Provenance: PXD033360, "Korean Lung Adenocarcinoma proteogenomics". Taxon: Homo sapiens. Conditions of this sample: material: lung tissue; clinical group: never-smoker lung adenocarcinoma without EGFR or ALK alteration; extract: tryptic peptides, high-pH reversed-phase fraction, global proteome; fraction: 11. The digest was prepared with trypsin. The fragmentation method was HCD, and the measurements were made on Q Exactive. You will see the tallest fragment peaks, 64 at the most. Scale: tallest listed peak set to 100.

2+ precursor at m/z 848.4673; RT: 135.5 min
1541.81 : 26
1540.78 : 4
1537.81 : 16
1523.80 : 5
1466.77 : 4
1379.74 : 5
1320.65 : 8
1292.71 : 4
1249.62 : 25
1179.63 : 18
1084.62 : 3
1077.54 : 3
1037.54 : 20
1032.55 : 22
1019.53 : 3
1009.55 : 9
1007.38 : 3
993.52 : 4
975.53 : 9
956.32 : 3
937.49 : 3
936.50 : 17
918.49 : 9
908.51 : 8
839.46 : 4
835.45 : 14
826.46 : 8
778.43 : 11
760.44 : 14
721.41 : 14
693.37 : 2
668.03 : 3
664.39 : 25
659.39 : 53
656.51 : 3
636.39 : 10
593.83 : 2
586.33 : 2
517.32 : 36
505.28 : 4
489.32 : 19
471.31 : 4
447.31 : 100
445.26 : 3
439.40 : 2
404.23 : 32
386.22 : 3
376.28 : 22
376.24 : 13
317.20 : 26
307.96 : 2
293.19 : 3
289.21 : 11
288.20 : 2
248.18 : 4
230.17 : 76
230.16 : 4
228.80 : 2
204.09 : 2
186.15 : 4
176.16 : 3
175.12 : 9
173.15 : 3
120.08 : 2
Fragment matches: immonium F at 120.08, tag ion at 230.17, a1 at 289.21, b1 at 317.20, a2 at 376.24, y1 at 376.28, b2-H2O at 386.22, b2 at 404.23, y2 at 447.31, a3 at 489.32, b3 at 517.32, a4 at 636.39, y4 at 659.39, b4 at 664.39, b5 at 721.41, y5 at 760.44, b6 at 778.43, b7 at 835.45, precursor-H2O 2+ at 839.46, a8 at 908.51, b8 at 936.50, y8 at 975.53, a9 at 1009.55, b9-H2O at 1019.53, y9 at 1032.55, b9 at 1037.54, y10 at 1179.63, b11 at 1249.62, y11 at 1292.71, b12 at 1320.65, y12 at 1379.74
First choice: (tmt)-SSLFGGGTTPDAK(tmt)
Confidence: secure
Molecular formula: C69[13C]8H124N16[15N]2O24
Mass error: -2.6 ppm
Matched intensity: 80%
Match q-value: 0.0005
Protein match: Hypoxia up-regulated protein 1 (HYOU1, Q9Y4L1)
Residues: 582-594
Protein's organism: Homo sapiens
Peptide ends: one end was not made by the enzyme